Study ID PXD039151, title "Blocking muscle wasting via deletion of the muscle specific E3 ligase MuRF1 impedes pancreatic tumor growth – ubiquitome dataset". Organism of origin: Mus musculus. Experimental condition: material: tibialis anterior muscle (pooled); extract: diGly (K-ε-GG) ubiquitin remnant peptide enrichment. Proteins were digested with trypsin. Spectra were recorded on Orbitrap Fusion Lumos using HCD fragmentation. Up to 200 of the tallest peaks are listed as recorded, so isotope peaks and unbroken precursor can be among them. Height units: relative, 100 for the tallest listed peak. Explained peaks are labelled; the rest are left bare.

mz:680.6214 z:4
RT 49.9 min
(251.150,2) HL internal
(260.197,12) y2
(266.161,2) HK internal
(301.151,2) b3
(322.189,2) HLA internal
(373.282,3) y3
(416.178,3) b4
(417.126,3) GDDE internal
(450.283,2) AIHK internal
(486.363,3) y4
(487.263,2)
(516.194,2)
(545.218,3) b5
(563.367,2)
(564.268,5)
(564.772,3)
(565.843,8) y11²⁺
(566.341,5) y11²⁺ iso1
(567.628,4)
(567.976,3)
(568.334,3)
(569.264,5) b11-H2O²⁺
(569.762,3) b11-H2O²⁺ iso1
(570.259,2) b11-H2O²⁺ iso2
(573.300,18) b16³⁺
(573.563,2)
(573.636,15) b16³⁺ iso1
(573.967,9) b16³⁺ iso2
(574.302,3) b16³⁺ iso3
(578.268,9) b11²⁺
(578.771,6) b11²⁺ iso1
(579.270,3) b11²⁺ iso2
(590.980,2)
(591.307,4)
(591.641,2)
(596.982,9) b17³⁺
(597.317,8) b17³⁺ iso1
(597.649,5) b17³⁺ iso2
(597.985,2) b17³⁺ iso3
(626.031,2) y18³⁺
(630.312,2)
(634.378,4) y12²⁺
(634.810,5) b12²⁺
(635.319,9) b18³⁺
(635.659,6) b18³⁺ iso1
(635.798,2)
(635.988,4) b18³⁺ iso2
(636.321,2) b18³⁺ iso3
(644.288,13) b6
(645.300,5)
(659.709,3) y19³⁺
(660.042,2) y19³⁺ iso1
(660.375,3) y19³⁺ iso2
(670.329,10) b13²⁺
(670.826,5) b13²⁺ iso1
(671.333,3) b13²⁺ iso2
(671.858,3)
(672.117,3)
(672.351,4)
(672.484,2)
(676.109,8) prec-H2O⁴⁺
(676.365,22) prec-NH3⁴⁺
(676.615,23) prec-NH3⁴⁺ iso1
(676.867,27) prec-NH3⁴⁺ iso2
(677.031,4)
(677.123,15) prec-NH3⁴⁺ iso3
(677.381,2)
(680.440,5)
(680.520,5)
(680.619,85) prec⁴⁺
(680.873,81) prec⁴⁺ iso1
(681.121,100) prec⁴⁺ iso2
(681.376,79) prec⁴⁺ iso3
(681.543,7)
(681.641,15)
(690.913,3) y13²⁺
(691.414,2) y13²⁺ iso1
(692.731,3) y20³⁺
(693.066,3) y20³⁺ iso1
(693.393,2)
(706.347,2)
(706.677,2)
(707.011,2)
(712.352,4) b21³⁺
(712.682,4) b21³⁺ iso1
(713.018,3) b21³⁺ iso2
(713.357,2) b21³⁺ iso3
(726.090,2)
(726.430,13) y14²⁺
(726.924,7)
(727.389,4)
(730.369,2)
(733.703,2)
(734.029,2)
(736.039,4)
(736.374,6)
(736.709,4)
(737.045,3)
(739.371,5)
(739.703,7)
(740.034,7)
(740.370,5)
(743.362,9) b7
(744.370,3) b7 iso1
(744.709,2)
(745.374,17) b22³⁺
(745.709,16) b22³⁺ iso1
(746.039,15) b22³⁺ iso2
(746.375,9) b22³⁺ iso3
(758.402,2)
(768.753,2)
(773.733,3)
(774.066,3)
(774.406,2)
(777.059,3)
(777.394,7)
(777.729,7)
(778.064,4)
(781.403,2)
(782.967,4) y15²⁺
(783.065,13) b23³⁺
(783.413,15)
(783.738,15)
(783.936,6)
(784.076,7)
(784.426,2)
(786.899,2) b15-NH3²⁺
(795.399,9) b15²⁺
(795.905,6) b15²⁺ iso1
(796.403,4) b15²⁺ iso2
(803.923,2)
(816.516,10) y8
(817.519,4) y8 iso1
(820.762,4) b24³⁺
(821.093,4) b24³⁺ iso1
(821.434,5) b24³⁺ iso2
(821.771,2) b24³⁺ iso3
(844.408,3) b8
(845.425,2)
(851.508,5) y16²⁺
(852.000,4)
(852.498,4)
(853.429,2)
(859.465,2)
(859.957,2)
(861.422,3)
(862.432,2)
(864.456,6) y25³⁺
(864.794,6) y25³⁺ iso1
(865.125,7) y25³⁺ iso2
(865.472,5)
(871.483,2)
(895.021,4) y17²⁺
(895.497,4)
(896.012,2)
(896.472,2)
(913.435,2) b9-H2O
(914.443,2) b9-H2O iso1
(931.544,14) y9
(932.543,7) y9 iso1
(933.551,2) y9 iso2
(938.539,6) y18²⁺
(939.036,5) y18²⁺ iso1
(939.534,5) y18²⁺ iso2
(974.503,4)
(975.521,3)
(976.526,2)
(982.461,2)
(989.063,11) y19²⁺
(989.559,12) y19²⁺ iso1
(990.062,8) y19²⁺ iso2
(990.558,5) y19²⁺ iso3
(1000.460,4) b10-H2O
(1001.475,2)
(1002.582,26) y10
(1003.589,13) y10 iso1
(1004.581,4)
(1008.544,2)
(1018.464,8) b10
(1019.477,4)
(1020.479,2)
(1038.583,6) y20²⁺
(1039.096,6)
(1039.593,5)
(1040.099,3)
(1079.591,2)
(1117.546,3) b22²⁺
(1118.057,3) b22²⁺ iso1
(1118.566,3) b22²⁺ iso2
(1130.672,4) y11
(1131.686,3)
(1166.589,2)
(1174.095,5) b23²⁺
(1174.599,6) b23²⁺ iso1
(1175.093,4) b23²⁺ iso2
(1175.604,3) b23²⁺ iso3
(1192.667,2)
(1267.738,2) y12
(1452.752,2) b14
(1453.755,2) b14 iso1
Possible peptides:
* KGDDEVVTSSHLAIHKADGSSVLIIK [99%]
Mods: none
Formula: C118H199N33O40
Monoisotopic mass: 2718.4552 Da
Precursor error: +0.5 ppm
Backbone bonds with an ion: 21 of 25
From protein: Titin (Ttn, A2ASS6)
Residues whose order the peaks leave open: G2-D3, G19-S21, I25-K26